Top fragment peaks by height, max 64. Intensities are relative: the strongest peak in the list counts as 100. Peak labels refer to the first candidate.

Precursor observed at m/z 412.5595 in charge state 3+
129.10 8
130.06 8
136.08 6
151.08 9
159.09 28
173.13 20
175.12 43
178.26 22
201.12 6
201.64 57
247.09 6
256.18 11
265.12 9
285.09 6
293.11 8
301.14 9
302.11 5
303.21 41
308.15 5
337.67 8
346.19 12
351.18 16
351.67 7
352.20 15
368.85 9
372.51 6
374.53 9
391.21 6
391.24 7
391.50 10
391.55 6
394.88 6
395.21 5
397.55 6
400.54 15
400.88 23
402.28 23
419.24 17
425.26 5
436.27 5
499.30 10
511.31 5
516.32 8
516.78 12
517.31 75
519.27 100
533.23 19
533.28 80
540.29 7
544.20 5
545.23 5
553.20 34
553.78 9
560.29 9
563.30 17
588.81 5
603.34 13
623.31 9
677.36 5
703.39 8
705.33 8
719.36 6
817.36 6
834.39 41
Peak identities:
136.08,imm. Y
159.09,imm. W
175.12,y1
201.64,y3^2+
256.18,b2
302.11,int. WD
303.21,y2
351.18,b5-H2O^2+
351.67,b5-NH3^2+
352.20,y5^2+
391.24,a3
402.28,y3
419.24,b3
499.30,y4-H2O
517.31,y4
533.28,b4
540.29,y8^2+
703.39,y5
719.36,b5
817.36,b6-NH3
834.39,b6
Rank 1: RVYNWDVKR
Estimated confidence: confident, 99%
Modifications: none
Elemental formula: C56H86N18O14
Theoretical neutral mass: 1234.6571 Da
Precursor mass error: -0.3 ppm
Share of listed intensity explained: 50%
Neutral mass: 1234.657 Da
Stretches of unproven order: none

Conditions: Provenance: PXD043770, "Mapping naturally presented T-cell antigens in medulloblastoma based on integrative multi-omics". Sample species: Homo sapiens. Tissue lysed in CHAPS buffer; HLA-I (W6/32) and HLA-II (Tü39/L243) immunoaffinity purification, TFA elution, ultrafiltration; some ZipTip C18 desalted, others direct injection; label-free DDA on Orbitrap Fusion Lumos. Conditions of this sample: material: brain tumor tissue; clinical group: medulloblastoma; extract: HLA class I immunoprecipitation (W6/32). The peptides under study were measured in the absence of a protease digestion step. Instrument and fragmentation method: Orbitrap Fusion Lumos, CID.